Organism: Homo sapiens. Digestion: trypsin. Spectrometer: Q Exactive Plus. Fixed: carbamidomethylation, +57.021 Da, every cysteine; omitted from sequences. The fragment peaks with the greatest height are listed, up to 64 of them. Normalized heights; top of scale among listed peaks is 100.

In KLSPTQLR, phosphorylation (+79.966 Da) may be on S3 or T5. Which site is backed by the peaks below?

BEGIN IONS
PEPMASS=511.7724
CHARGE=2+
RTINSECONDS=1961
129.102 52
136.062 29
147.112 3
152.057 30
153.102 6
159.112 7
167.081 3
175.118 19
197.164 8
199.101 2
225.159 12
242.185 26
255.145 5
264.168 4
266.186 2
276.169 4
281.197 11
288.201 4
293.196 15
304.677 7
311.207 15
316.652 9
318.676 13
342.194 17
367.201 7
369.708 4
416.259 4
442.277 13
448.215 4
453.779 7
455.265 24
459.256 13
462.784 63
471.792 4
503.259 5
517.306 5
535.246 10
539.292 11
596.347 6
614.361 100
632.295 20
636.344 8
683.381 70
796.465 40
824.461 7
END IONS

The modification is on S3: KLS[Phospho]PTQLR. With the modification on S3 there is a fit to y4 at 517.306 and y5 at 614.361; with it on T5 there is not.

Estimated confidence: very strong, 99%
Assigned peaks: y1 = 175.12 | b2-17 = 225.16 | b2 = 242.19 | y2 = 288.20 | b3-98 = 311.21 | y6-98^2 = 342.19 | y3 = 416.26 | prec-98^2 = 462.78 | prec-17^2 = 503.26 | y4 = 517.31 | y5-18 = 596.35 | y5 = 614.36 | y6-98 = 683.38 | y7-98 = 796.47